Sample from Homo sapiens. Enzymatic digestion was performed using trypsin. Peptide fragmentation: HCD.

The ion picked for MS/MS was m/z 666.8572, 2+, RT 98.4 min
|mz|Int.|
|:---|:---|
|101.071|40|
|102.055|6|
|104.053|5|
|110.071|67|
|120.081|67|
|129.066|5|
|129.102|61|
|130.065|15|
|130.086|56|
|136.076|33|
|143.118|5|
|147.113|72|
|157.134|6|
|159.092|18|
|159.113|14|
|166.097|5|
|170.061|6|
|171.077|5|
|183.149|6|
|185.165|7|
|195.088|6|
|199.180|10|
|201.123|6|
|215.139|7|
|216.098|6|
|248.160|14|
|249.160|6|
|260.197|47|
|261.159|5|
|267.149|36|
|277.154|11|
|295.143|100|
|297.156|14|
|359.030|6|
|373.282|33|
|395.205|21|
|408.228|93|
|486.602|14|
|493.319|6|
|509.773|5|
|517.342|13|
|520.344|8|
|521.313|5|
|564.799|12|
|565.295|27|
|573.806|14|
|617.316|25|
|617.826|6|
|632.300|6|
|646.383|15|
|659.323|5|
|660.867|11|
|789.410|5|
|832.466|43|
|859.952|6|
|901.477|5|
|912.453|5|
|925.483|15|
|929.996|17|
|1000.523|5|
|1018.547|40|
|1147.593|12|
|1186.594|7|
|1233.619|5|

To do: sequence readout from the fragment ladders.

Converting the precursor at m/z 666.8572 (2+) to neutral mass gives 1331.700 Da.

Take water plus a proton (19.018) as the start and read the y series from the C-terminus:
y1 147.113: +128.095 = K
y2 248.160: +101.047 = T
y4 517.342: +269.182 = possibly L/I + R
y5 646.383: +129.041 = E
y6 832.466: +186.083 = W
y7 1018.547: +186.081 = W
y9 1233.619: +215.072 = possibly N + T, or Q + S
The last y ion falls 99.09 short of MH+, which corresponds to V

Putting the steps together: V[gap 215.072]WWE[gap 269.182]TK. This is not a full sequence.

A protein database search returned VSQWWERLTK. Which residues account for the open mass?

215.072: SQ, 215.091 by calculation
269.182: RL, 269.185 by calculation
Its calculated mass is 1331.699 Da, and the precursor gives 1331.700.

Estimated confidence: 0.99
Interpreted peaks:
  101.07 imm. Q
  102.06 imm. E
  129.10 y1-H2O
  130.09 y1-NH3
  147.11 y1
  159.09 imm. W
  159.11 a2
  248.16 y2
  297.16 b3-H2O
  408.23 y6-NH3(2+)
  509.77 y7(2+)
  517.34 y4
  564.80 y8-H2O(2+)
  565.30 y8-NH3(2+)
  573.81 y8(2+)
  617.32 y9(2+)
  646.38 y5
  832.47 y6
  1000.52 y7-H2O
  1018.55 y7
  1186.59 b9
  1233.62 y9